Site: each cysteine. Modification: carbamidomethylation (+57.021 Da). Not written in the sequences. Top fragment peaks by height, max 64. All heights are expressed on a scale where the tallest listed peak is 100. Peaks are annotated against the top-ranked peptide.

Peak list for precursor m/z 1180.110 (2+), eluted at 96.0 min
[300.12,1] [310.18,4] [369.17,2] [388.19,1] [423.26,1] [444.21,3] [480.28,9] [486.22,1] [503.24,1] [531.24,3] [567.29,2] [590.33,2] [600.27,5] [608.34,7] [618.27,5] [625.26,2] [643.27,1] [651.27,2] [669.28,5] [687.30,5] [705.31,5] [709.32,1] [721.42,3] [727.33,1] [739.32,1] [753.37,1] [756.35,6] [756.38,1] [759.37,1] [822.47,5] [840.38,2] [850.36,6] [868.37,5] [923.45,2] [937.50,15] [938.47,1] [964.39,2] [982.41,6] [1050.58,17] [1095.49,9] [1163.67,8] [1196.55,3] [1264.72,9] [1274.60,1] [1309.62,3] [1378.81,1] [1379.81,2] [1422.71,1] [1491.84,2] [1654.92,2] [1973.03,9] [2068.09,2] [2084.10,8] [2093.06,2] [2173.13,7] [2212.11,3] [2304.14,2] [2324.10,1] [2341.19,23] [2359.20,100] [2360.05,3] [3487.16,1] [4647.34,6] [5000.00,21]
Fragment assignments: 310.18: y2, 423.26: y3, 480.28: y4, 608.34: y5, 721.42: y6, 822.47: y7, 937.50: y8, 1050.58: y9, 1163.67: y10, 1264.72: y11, 1491.84: y13, 1654.92: y14, 1973.03: y18, 2173.13: y20, 444.21: b5, 531.24: b6, 618.27: b7, 705.31: b8, 868.37: b9, 982.41: b10, 1095.49: b11, 1196.55: b12, 1309.62: b13, 1422.71: b14, 2068.09: y19-H2O, 369.17: b4-H2O, 600.27: b7-H2O, 687.30: b8-H2O, 850.36: b9-H2O, 964.39: b10-H2O, 503.24: a6, 840.38: a9, 2359.20: precursor
Leading candidate: DASLGSSSYNLTLLDTLQGLYK
Confidence: 0.99
Alternatives: -
Calculated monoisotopic mass: 2358.1955 Da
Cleavages seen: 18 of 21
Order not fixed by the main ion series: D1-A2, S3-L4, Y21-K22

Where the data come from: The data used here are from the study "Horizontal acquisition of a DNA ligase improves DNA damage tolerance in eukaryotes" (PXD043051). The sample originates from Adineta vaga. Sample conditions: material: whole animal soluble protein extract. The sample was digested using trypsin. The instrument used was timsTOF Pro.